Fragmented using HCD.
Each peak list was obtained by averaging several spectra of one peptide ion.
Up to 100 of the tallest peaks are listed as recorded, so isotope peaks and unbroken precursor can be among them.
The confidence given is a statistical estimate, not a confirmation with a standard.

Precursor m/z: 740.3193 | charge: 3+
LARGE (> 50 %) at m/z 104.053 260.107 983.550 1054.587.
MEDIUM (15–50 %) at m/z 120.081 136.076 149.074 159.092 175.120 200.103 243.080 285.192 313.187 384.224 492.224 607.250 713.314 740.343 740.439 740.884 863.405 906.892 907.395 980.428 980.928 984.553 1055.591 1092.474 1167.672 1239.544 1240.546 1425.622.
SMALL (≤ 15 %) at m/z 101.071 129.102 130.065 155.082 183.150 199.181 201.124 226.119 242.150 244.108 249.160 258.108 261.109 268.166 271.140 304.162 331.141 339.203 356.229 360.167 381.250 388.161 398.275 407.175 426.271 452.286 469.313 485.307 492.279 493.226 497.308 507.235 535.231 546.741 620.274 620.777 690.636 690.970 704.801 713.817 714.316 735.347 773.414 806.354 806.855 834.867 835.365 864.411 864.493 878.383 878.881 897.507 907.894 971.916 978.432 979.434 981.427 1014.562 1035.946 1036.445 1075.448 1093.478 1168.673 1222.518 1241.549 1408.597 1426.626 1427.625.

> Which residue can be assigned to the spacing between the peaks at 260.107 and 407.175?
gap=147.068; residue=phenylalanine (F); residue mass=147.068

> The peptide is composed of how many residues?
18 residues.

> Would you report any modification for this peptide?
None.

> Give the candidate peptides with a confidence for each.
MQFGSGWWFNDQKDGMER (almost certain, 99%)

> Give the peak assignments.
- 260.107: b2+
- 104.053: Imm-M
- 1239.544: y10+
- 492.224: y4+
- 159.092: Imm-W
- 1092.474: y9+
- 1425.622: y11+
- 175.120: y1+
- 243.080: b2-NH3+
- 713.314: y11++
- 1240.546: y10+ isotope
- 863.405: y7+
- 906.892: y15++
- 120.081: Imm-F
- 907.395: y15++ isotope
- 607.250: y5+
- 1426.626: y11+ isotope
- 713.817: y11++ isotope
- 978.432: y8+
- 1093.478: y9+ isotope
- 620.274: y10++
- 735.347: y6+
- 834.867: y13++
- 835.365: y13++ isotope
- 878.383: y14++
- 304.162: y2+
- 1222.518: y10-NH3+
- 864.411: y7+ isotope
- 1075.448: y9-NH3+
- 806.354: y12++
- 907.894: y15++ 2nd isotope
- 1036.445: y17-NH3++ isotope
- 878.881: y14++ isotope
- 1035.946: y17-NH3++
- 331.141: int SGW
- 493.226: y4+ isotope
- 1241.549: y10+ 2nd isotope
- 1427.625: y11+ 2nd isotope
- 620.777: y10++ isotope
- 704.801: y11-NH3++
- 101.071: Imm-Q
- 979.434: y8+ isotope
- 388.161: int GSGW
- 971.916: y16-NH3++
- 546.741: y9++
- 407.175: b3+
- 714.316: y11++ 2nd isotope
- 806.855: y12++ isotope
- 244.108: int GW
- 1408.597: y11-NH3+
- 261.109: b2+ isotope

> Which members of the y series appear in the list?
y1, y2, y4, y5, y6, y7, y8, y9, y10, y11, y12, y13, y14 and y15.

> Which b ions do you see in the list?
b2 and b3.

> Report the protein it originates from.
Uronate isomerase (uxaC, P0A8G3), residues 375 to 392.

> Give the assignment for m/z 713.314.
The signal at m/z 713.314 is annotated y11++: the last 11 residues (WFNDQKDGMER), charge 2+.